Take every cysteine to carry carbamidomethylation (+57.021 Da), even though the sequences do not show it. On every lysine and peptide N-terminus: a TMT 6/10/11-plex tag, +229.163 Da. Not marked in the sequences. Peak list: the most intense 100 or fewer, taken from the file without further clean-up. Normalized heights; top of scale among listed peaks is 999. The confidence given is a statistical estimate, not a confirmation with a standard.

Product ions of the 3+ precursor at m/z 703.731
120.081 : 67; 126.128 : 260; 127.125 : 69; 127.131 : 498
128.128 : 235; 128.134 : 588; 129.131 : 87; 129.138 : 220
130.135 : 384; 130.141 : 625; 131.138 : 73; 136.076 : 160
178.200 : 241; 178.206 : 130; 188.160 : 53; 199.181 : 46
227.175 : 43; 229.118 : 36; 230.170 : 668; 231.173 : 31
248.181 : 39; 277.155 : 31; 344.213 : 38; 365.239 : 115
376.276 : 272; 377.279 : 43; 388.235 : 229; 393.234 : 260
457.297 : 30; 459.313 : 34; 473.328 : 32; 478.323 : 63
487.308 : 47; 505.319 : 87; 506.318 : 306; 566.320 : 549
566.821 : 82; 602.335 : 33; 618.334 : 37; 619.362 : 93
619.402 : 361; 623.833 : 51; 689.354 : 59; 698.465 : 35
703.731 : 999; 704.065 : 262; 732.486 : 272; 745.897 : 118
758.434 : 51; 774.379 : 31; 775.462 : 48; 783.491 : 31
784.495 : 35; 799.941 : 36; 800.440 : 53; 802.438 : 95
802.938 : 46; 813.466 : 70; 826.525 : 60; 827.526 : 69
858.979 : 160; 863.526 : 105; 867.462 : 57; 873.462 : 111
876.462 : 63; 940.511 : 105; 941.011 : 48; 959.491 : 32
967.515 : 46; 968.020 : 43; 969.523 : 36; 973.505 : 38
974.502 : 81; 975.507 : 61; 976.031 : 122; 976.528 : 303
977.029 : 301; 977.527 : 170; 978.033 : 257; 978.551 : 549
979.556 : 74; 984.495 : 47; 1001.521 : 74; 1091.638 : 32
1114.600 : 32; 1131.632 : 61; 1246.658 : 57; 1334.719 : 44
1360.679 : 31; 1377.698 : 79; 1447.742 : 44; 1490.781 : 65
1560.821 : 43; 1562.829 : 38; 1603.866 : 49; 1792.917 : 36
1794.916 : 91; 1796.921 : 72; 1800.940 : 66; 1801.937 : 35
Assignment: YLLLMDLQDRNEK - 0.99
Explained intensity: 75%
Bond coverage: 11 of 12
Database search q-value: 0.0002
Order taken from the database: Q8-D9
Peak labels:
126.128 reporter ion
127.125 reporter ion
127.131 reporter ion
128.128 reporter ion
128.134 reporter ion
129.131 reporter ion
129.138 reporter ion
130.135 reporter ion
130.141 reporter ion
131.138 reporter ion
136.076 imm(Y)
199.181 LL-CO internal
227.175 LL internal
229.118 DL internal
230.170 cleaved tag
231.173 cleaved tag 13C
365.239 a1
376.276 y1
377.279 y1 13C
388.235 y4++
393.234 b1
478.323 a2
487.308 y2-H2O
505.319 y2
506.318 b2
566.320 y7++
566.821 y7++ 13C
602.335 y3-NH3
619.362 y3
619.402 b3
623.833 y8++
689.354 y9++
703.731 parent+++
704.065 parent+++ 13C
732.486 b4
745.897 y10++
758.434 y4-NH3
775.462 y4
802.438 y11++
802.938 y11++ 13C
858.979 y12++
863.526 b5
867.462 b12++
873.462 y5-NH3
978.551 b6
979.556 b6 13C
1001.521 y6-NH3
1091.638 b7
1114.600 y7-NH3
1131.632 y7
1246.658 y8
1334.719 b9
1360.679 y9-NH3
1377.698 y9
1490.781 y10
1603.866 y11

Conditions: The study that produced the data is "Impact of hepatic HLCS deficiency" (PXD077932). The specimen is from Mus musculus. Sample conditions: run type: fraction series; material: liver; genotype: Hlcs floxed; time: 24 h fasted; tmt mix: eGFP-injected control and iCre-injected Hlcs liver knockout; fraction: 11. The peptides result from digestion with trypsin. These are HCD spectra acquired on Orbitrap Fusion Lumos.